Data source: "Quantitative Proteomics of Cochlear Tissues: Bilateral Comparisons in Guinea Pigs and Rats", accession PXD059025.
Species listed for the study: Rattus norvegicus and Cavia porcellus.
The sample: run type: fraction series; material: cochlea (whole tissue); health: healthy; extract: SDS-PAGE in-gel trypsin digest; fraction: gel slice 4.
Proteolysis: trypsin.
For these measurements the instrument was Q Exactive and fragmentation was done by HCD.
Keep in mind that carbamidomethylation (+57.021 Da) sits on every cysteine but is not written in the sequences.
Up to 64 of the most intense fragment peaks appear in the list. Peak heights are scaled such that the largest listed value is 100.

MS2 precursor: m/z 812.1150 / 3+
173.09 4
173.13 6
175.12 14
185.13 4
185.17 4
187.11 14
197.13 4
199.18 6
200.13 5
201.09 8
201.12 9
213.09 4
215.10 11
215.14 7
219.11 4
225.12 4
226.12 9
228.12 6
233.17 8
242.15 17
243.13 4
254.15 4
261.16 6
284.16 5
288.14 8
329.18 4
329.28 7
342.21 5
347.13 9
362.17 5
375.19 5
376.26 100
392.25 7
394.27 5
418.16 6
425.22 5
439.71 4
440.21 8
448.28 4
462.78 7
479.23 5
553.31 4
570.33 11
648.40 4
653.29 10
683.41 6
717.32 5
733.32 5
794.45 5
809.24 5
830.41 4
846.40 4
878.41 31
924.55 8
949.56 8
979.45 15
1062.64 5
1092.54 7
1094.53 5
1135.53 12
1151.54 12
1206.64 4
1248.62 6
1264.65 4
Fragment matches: {"479.23": "y4", "653.29": "y6 +SS", "878.41": "y8 +PQ", "439.71": "y8 2+", "979.45": "y9 +T", "1092.54": "y10 +L", "242.15": "b2 +IQ", "570.33": "b6", "683.41": "b7 +L", "924.55": "b9 +QL", "201.12": "y2-NH3", "225.12": "b2-NH3", "440.21": "b5-NH3", "794.45": "b8-NH3", "329.18": "ASGI internal"}
Interpretation: IQASGILQLFASLLTPQSSCTAK (0.90)
Mass error: +12.1 ppm
Bonds covered: 9 of 22
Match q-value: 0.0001
Species: Cavia porcellus